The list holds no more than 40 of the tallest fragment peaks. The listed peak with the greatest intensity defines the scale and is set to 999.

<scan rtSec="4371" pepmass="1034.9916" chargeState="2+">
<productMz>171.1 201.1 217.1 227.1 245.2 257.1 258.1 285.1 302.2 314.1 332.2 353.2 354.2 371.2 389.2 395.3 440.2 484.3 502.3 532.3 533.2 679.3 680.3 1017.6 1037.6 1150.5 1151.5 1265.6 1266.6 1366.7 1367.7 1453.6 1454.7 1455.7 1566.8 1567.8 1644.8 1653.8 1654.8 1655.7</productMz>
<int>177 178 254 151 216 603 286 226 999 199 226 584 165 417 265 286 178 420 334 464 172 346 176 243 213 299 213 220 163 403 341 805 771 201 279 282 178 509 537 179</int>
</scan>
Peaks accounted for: b3 at 302.2, y12 at 1453.6, y12 isotope at 1454.7, y14 isotope at 1654.8, y14 at 1653.8, y4 at 532.3, b5-H2O at 484.3, y11 at 1366.7, y5 at 679.3, y11 isotope at 1367.7, b5 at 502.3, y9 at 1150.5, y3 at 395.3, y13 isotope at 1567.8, y13 at 1566.8, y8-H2O at 1017.6, y10 at 1265.6, y9 isotope at 1151.5, b2 at 171.1, y5 isotope at 680.3, y4 isotope at 533.2, y10 isotope at 1266.6
Leading candidate: GLMISLSTDDPMQFHFTK at M+1
ID confidence: possible
Alternative assignments: GLMISLSTDDPMQ(deam)FHFTK (unlikely)

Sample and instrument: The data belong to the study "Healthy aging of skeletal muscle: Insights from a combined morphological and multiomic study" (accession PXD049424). The sample under study is from Homo sapiens. Experimental condition: material: skeletal muscle biopsy; clinical group: healthy (no neuromuscular disorder); extract: whole tissue protein lysate, tryptic digest. Protease: trypsin. Instrument: Orbitrap Fusion Lumos, HCD. Fragment masses are of low resolution, good to about 0.5 m/z.